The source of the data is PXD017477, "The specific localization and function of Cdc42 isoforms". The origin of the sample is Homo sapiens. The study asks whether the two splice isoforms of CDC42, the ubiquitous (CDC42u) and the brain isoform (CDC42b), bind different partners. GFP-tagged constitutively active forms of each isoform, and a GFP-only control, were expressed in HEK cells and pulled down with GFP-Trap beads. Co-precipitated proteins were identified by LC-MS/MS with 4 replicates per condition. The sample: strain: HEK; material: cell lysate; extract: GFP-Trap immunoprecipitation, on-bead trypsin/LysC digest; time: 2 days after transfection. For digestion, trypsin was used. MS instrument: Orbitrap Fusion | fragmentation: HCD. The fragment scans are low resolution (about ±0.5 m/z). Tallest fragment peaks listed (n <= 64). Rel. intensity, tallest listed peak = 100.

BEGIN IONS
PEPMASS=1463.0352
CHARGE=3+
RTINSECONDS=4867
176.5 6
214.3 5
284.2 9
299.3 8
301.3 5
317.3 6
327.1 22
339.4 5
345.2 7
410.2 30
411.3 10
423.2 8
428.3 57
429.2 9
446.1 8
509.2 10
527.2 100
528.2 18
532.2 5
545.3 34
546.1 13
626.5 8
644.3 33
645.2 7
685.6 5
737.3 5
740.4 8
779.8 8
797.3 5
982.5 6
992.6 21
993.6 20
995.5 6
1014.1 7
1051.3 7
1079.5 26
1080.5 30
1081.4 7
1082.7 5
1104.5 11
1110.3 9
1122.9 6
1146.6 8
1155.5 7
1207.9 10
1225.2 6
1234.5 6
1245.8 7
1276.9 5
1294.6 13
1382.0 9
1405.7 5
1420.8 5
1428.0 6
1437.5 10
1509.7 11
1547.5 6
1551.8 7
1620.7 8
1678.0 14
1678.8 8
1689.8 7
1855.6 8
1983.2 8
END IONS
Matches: unidentified
Measured neutral mass: 4386.084 Da